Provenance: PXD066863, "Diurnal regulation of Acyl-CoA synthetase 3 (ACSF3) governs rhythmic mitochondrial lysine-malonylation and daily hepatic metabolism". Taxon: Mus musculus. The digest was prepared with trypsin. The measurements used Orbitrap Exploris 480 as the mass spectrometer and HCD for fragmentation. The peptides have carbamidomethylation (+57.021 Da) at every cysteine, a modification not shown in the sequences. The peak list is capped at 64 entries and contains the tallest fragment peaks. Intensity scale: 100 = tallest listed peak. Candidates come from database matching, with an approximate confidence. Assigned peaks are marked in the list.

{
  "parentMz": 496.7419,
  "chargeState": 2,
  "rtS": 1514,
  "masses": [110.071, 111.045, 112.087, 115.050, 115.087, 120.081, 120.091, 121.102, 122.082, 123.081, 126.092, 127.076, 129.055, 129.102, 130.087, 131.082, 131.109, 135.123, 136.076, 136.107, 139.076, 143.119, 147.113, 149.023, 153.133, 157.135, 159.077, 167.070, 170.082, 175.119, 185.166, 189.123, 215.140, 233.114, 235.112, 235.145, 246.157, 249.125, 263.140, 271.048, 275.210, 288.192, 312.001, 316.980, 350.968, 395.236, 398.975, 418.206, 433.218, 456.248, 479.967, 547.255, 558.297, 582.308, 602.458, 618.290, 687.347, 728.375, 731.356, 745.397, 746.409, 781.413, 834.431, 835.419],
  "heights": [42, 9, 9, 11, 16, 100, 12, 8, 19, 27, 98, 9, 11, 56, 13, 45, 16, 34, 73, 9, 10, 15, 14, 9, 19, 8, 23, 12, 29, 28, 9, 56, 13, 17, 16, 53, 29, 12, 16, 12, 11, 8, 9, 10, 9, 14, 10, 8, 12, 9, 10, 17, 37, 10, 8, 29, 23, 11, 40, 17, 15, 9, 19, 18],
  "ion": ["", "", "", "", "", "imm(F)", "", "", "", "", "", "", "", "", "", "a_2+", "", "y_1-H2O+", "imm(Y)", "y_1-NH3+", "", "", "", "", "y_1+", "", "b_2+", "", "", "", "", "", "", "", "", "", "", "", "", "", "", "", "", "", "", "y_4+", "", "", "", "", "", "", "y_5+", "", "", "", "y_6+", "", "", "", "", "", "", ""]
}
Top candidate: SAFEYGGQK[Label:13C(6)]
Posterior probability: 0.80